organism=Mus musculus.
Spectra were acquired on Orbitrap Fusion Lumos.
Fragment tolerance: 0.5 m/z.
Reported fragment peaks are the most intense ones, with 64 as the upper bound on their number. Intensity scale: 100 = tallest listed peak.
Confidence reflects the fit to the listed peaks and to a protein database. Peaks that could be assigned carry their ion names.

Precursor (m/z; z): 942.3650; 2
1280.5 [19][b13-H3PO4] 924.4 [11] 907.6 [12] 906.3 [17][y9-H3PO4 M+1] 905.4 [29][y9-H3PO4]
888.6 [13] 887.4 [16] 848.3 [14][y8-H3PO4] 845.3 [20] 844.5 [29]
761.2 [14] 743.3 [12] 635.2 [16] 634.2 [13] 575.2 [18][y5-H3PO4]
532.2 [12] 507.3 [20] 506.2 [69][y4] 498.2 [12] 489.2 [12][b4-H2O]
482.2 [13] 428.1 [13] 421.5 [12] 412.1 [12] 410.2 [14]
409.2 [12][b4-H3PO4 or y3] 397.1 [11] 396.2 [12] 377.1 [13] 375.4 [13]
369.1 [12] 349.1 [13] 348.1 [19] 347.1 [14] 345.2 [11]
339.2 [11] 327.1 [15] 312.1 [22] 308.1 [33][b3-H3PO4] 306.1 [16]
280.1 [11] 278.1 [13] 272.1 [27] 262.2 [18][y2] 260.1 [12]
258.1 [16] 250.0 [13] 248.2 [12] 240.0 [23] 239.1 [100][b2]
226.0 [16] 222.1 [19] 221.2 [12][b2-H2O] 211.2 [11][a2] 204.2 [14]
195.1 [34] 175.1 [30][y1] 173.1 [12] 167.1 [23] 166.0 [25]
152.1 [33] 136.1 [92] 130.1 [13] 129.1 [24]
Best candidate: THS(+79.97)TSSSIGSGES(+79.97)PFSR
Reliability: possible
Alternative assignments: THSTS(+79.97)SSIGSGES(+79.97)PFSR [unlikely]; THSTSS(+79.97)SIGSGES(+79.97)PFSR [unlikely]; THSTSSS(+79.97)IGSGES(+79.97)PFSR [unlikely]
Protein: Protein NDRG3 (Ndrg3, Q9QYF9)
Position in protein: 329-345
Species: Mus musculus
Measured neutral mass: 1882.715 Da